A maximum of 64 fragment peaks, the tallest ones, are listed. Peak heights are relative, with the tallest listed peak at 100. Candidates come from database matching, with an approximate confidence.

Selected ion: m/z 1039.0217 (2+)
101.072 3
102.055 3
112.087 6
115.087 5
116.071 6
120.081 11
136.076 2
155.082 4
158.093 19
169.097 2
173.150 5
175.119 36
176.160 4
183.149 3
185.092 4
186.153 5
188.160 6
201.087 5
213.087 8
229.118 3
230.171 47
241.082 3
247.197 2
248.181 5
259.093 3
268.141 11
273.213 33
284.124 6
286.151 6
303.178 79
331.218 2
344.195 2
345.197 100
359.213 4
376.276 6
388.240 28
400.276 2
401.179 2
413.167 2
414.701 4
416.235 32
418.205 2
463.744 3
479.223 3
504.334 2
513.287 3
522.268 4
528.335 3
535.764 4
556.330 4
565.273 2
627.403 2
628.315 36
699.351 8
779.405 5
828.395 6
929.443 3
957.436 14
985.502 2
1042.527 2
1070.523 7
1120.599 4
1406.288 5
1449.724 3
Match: [TMT6plex]-DAPDAEELVELTFDGAR (near certain)
Chemical formula: C87[13C]4H142N21[15N]O33
Mass error: +3.6 ppm
Bond coverage: 13 of 16
Measured neutral mass: 2076.029 Da
Fragment matches: {"Imm-E": 102.055, "Imm-R-NH3": 112.087, "Imm-F": 120.081, "y1-NH3+": 158.093, "int(AP)": 169.097, "y1+": 175.119, "int(PD-CO)": 185.092, "int(AE)": 201.087, "int(PD)": 213.087, "int(VE)": 229.118, "tag ion": 230.171, "int(EE-H2O)": 241.082, "int(EE)": 259.093, "int(APD)": 284.124, "y3-NH3+": 286.151, "y3+": 303.178, "b1+": 345.197, "a2+": 388.240, "y4-NH3+": 401.179, "int(PDAE)": 413.167, "b2+": 416.235, "y4+": 418.205, "b3+": 513.287, "y5+": 565.273, "b4+": 628.315, "b5+": 699.351, "y7+": 779.405, "b6+": 828.395, "a7+": 929.443, "b7+": 957.436, "a8+": 1042.527, "b8+": 1070.523, "y10+": 1120.599, "y13+": 1449.724}

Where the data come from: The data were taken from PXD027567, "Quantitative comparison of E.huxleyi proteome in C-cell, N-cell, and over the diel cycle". In terms of species, the sample is from Emiliania huxleyi. Protease: trypsin. Instrument used: Q Exactive HF. Fragmentation used: HCD.